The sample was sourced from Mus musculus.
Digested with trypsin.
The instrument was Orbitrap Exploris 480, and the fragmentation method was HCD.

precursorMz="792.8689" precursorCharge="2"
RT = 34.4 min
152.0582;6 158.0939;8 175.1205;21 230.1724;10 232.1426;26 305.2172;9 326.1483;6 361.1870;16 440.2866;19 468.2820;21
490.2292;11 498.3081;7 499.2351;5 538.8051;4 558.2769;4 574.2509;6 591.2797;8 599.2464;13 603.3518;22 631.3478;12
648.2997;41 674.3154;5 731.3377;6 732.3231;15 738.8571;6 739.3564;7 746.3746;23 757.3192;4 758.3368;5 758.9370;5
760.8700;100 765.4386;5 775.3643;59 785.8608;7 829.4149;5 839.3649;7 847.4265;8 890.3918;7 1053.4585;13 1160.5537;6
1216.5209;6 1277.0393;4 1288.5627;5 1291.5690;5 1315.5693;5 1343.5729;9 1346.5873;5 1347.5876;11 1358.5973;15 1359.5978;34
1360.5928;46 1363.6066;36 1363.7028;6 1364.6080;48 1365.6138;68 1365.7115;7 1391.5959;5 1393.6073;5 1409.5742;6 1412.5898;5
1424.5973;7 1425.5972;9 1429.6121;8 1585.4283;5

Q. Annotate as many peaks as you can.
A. y1-NH3 (158.0939) | y1 (175.1205) | y2 (232.1426) | tag ion (305.2172) | y3 (361.1870) | a1 (440.2866) | b1 (468.2820) | y4 (490.2292) | y5-NH3 (574.2509) | y5 (591.2797) | a2 (603.3518) | b2 (631.3478) | y6-CH4SO (674.3154) | b3 (746.3746) | parent-CH4SO²⁺ (760.8700) | y7-CH4SO (775.3643) | b4-H2O (829.4149) | y7 (839.3649) | b4 (847.4265) | y8-CH4SO (890.3918) | y9-CH4SO (1053.4585) | b7-CH4SO (1160.5537)

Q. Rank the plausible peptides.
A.
#1 (tmtpro)-YYDTM(ox)TEEGR (99%)

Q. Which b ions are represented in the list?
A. b1, b2, b3 and b4.

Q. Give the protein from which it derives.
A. Sodium/potassium/calcium exchanger 2 (Slc24a2, Q8BUN9), residues 370 to 379.